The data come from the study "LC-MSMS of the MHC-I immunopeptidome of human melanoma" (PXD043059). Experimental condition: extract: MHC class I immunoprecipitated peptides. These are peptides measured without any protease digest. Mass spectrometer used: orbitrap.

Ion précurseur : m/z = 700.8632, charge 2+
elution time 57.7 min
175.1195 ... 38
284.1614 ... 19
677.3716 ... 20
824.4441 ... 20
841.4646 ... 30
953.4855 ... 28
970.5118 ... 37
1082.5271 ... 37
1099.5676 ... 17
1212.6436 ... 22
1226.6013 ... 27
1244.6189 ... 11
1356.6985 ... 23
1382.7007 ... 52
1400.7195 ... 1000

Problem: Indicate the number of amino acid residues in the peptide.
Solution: The peptide is 11 residues long.

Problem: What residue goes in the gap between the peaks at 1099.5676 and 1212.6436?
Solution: The observed gap, 113.0760, agrees with the residue mass of leucine or isoleucine (L/I), 113.0841.

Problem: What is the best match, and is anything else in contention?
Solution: STIEEFSYIRR [very strong, 99%]

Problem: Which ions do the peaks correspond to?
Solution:
175.1195 → y1
284.1614 → b3-H2O
677.3716 → y5-NH3
824.4441 → y6-NH3
841.4646 → y6
953.4855 → y7-NH3
970.5118 → y7
1082.5271 → y8-NH3
1099.5676 → y8
1212.6436 → y9
1226.6013 → b10
1400.7195 → prec

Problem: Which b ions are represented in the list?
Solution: b10.

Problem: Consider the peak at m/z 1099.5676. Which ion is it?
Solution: At m/z 1099.5676 the ion is y8, which denotes the last 8 residues (EEFSYIRR), charge 1+.

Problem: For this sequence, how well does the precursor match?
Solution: By calculation the m/z is 700.8621, which means an error of +1.6 ppm.